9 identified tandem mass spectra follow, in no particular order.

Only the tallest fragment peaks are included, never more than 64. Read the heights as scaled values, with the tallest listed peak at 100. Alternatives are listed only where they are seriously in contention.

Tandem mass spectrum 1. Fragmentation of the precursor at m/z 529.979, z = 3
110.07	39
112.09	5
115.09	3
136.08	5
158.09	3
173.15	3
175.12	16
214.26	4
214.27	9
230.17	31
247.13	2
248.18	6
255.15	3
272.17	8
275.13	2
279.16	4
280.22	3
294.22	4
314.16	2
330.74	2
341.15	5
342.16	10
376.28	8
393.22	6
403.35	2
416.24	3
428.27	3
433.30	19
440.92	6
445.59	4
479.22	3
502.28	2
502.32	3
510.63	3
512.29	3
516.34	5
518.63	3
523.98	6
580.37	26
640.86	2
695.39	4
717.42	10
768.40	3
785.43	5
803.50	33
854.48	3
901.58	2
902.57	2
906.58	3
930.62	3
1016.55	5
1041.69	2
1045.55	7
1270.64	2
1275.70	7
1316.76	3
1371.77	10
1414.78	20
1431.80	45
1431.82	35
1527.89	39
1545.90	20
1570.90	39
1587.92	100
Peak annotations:
112.09 immonium R-17
158.09 y1-17
175.12 y1
230.17 cleaved tag
255.15 y2-17
272.17 y2
279.16 y4(2+)
294.22 b1(2+)
393.22 y6(2+)
428.27 y3
523.98 parent-18(3+)
768.40 y6-17
785.43 y6
803.50 b3
902.57 b4
1316.76 b7
1587.92 parent
First choice: [TMT6plex]-K[TMT6plex]TDVEERPR
Conf.: 0.90
Alternatives: none found
Modified residues: a TMT 6/10/11-plex tag on the N-terminus and a TMT 6/10/11-plex tag on K1
Elemental formula: C62[13C]8H120N18[15N]2O21
Monoisotopic mass: 1586.9146 Da

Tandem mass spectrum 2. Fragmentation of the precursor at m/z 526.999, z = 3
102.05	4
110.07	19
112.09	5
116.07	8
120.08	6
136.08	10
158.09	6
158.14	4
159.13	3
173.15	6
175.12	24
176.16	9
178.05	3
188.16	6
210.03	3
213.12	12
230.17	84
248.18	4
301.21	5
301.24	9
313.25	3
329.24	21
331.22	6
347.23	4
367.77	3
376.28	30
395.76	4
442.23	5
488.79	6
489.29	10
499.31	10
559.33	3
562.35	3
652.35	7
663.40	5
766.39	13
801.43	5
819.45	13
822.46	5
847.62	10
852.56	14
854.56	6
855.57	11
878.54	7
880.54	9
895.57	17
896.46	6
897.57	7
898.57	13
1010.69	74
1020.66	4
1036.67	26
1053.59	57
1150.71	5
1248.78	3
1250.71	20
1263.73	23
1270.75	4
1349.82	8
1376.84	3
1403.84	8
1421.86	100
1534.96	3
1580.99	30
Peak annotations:
102.05 immonium E
230.17 cleaved tag
331.22 b1
376.28 y1
559.33 b3
562.35 y2
663.40 y3
898.57 b4-18
1020.66 y4
1248.78 y6
First choice: [TMT6plex]-TVEK[TMT6plex]TWK[TMT6plex]
Conf.: 0.90
Alternatives: none found
Modified residues: a TMT 6/10/11-plex tag on the N-terminus, a TMT 6/10/11-plex tag on K4 and a TMT 6/10/11-plex tag on K7
Elemental formula: C65[13C]12H126N13[15N]3O18
Monoisotopic mass: 1577.9750 Da

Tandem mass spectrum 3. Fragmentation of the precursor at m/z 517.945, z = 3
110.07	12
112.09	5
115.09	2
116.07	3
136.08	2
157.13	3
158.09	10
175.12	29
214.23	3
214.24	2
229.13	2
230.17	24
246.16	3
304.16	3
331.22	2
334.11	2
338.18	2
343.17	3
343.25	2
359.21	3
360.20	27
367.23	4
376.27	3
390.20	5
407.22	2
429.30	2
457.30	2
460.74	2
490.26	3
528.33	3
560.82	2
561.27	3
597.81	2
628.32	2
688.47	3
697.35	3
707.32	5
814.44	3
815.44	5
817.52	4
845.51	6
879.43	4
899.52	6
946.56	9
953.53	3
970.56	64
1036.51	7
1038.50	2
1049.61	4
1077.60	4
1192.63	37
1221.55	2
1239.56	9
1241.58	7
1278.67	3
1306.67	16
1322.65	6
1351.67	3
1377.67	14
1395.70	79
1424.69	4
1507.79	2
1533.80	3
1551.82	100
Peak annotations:
112.09 immonium R-17
158.09 y1-17
175.12 y1
229.13 y2-17
230.17 cleaved tag
246.16 y2
331.22 a1
343.17 y3-17
359.21 b1
360.20 y3
688.47 a2
707.32 y6
817.52 a3
845.51 b3
946.56 b4
1049.61 a5
1077.60 b5
1192.63 b6
1278.67 a7
1306.67 b7
1551.82 parent
First choice: [TMT6plex]-EK[TMT6plex]ETMDNAR
Conf.: 0.99
Alternatives: none found
Modified residues: a TMT 6/10/11-plex tag on the N-terminus and a TMT 6/10/11-plex tag on K2
Elemental formula: C58[13C]8H112N16[15N]2O22S
Monoisotopic mass: 1550.8128 Da

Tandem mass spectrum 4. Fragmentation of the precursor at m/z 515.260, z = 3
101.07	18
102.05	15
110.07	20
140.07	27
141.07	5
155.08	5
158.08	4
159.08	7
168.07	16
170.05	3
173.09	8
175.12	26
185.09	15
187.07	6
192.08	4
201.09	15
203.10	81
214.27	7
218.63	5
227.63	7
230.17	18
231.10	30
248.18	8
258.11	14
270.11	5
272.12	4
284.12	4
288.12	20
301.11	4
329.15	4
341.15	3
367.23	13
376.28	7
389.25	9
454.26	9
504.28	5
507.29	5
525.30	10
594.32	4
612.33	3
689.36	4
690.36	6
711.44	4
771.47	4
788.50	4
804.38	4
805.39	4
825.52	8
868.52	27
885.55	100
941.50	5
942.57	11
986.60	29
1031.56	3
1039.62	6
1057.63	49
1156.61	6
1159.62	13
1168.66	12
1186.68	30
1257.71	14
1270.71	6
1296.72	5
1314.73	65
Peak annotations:
101.07 immonium Q
110.07 immonium H
175.12 y1
218.63 b2-18(2+)
227.63 b2(2+)
230.17 cleaved tag
367.23 b1
389.25 y3
454.26 b2
504.28 y4
507.29 b3-18
525.30 b3
594.32 b4-18
612.33 b4
689.36 y6
804.38 y7
805.39 y7 13C
First choice: [TMT6plex]-HSASQDGQDTIR
Conf.: 0.90
Alternatives: none found
Modified residues: a TMT 6/10/11-plex tag on the N-terminus
Elemental formula: C59[13C]4H103N20[15N]O24
Monoisotopic mass: 1542.7589 Da

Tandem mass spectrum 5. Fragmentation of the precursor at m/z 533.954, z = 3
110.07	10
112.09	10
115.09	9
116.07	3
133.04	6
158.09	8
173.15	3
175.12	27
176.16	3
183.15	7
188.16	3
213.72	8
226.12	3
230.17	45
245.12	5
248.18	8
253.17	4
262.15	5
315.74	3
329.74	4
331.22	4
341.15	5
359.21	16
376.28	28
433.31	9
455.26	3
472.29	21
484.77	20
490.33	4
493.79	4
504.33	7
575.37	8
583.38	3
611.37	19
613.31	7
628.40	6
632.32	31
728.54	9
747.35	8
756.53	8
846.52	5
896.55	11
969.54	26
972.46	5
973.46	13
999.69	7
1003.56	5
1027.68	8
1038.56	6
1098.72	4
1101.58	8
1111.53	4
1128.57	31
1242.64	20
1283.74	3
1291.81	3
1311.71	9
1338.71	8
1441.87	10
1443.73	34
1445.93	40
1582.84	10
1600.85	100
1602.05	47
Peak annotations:
112.09 immonium R-17
133.04 immonium C(cam)
158.09 y1-17
175.12 y1
230.17 cleaved tag
245.12 y2-17
262.15 y2
331.22 a1
341.15 internal PQD
359.21 b1
455.26 y4-17
484.77 b6(2+)
611.37 b3-17
613.31 b8(2+)
628.40 b3
632.32 y5
747.35 y6
972.46 y8
1111.53 b7-17
1128.57 b7
1338.71 b9
First choice: [TMT6plex]-EIRPQDC[Carbamidomethyl]PISR
Conf.: 0.99
Alternatives: none found
Modified residues: a TMT 6/10/11-plex tag on the N-terminus and carbamidomethylation on C7
Elemental formula: C64[13C]4H115N20[15N]O21S
Monoisotopic mass: 1598.8402 Da

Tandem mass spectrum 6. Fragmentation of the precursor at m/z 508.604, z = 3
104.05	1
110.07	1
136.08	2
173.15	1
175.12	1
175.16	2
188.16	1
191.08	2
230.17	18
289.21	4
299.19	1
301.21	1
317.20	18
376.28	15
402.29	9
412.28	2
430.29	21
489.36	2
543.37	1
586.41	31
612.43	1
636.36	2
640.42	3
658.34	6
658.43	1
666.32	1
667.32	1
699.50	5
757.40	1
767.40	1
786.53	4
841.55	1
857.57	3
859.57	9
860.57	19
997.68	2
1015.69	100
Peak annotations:
104.05 immonium M
230.17 cleaved tag
301.21 b1
376.28 y1
636.36 y3
658.34 b4
757.40 b5
767.40 y4
First choice: [TMT6plex]-AQNDVMEMK[TMT6plex]
Conf.: 0.90
Alternatives: none found
Modified residues: a TMT 6/10/11-plex tag on the N-terminus and a TMT 6/10/11-plex tag on K9
Elemental formula: C58[13C]8H112N14[15N]2O20S2
Monoisotopic mass: 1522.7889 Da

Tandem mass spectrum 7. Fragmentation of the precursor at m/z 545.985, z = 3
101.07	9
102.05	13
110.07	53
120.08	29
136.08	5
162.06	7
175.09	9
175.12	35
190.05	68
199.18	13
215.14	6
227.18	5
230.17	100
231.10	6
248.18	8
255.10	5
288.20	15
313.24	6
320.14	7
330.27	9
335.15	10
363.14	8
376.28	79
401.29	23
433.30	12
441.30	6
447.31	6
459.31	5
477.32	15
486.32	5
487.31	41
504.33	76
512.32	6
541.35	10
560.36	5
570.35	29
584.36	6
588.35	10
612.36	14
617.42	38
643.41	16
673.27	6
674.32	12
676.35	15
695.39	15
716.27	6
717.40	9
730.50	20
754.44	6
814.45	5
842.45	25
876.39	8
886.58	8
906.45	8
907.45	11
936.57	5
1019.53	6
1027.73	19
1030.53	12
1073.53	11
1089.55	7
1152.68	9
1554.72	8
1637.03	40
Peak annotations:
101.07 immonium Q
102.05 immonium E
162.06 a1
190.05 b1
230.17 cleaved tag
255.10 b2-64
376.28 y1
486.32 y2-18
487.31 y2-17
504.33 y2
570.35 internal EK[TMT6plex]T-18
588.35 internal EK[TMT6plex]T
612.36 b3-64
617.42 y3
676.35 b3
717.40 internal EK[TMT6plex]TE
730.50 y4
842.45 b5-64
906.45 b5
1019.53 b6
First choice: [Acetyl]-M[Oxidation]EK[TMT6plex]TELIQK[TMT6plex]
Conf.: 0.99
Alternatives: none found
Modified residues: acetylation on the N-terminus, oxidation on M1, a TMT 6/10/11-plex tag on K3 and a TMT 6/10/11-plex tag on K9
Elemental formula: C66[13C]8H128N14[15N]2O22S
Monoisotopic mass: 1634.9319 Da

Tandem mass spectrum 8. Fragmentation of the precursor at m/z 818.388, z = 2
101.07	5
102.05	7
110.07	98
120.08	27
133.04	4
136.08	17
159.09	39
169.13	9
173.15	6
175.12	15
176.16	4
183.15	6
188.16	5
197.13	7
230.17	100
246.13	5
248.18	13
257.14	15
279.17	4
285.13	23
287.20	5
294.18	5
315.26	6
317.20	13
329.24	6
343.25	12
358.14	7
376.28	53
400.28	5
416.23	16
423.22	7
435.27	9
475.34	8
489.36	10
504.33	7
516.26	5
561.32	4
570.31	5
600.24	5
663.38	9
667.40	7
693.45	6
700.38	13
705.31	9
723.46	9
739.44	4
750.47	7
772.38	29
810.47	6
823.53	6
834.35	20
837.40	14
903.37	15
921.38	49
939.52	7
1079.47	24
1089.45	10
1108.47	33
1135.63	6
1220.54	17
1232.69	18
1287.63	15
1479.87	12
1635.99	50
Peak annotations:
102.05 immonium E
110.07 immonium H
120.08 immonium F
133.04 immonium C(cam)
159.09 immonium W
230.17 cleaved tag
279.17 y2
287.20 b1
416.23 b2
705.31 b4
834.35 b5
903.37 b6-18
921.38 b6
1089.45 b7-18
1220.54 b8
First choice: [TMT6plex]-GEC[Carbamidomethyl]EESWIHFI
Conf.: 0.99
Alternatives: none found
Modified residues: a TMT 6/10/11-plex tag on the N-terminus and carbamidomethylation on C3
Elemental formula: C71[13C]4H107N16[15N]O22S
Monoisotopic mass: 1634.7602 Da

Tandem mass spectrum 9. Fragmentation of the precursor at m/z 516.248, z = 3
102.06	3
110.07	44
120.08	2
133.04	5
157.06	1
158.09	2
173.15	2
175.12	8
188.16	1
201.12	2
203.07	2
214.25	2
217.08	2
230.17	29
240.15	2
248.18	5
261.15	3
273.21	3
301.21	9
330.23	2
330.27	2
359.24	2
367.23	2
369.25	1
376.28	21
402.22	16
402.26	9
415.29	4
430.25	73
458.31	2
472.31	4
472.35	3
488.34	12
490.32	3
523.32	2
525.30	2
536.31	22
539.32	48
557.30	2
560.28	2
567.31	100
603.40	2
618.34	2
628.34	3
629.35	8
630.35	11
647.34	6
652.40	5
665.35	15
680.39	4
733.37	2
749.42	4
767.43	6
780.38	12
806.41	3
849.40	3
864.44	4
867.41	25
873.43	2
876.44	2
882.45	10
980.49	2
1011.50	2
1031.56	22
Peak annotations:
102.06 immonium E
110.07 immonium H
133.04 immonium C(cam)
158.09 y1-17
175.12 y1
230.17 cleaved tag
359.24 y3
367.23 b1
458.31 y4
525.30 b3
618.34 y5
733.37 y6
First choice: [TMT6plex]-HGTC[Carbamidomethyl]EDC[Carbamidomethyl]VLAR
Conf.: 0.90
Alternatives: none found
Modified residues: a TMT 6/10/11-plex tag on the N-terminus, carbamidomethylation on C4 and carbamidomethylation on C7
Elemental formula: C59[13C]4H104N19[15N]O21S2
Monoisotopic mass: 1545.7231 Da

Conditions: Sample source (organism): Homo sapiens. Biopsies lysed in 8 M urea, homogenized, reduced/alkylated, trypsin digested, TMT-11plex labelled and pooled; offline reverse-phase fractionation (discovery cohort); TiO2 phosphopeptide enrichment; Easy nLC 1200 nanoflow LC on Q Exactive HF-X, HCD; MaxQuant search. Proteins were cut into peptides with trypsin. Mass spectrometer: Q Exactive HF-X. The peak lists were processed by MaxQuant, which moves fragments of known charge to their 1+ m/z.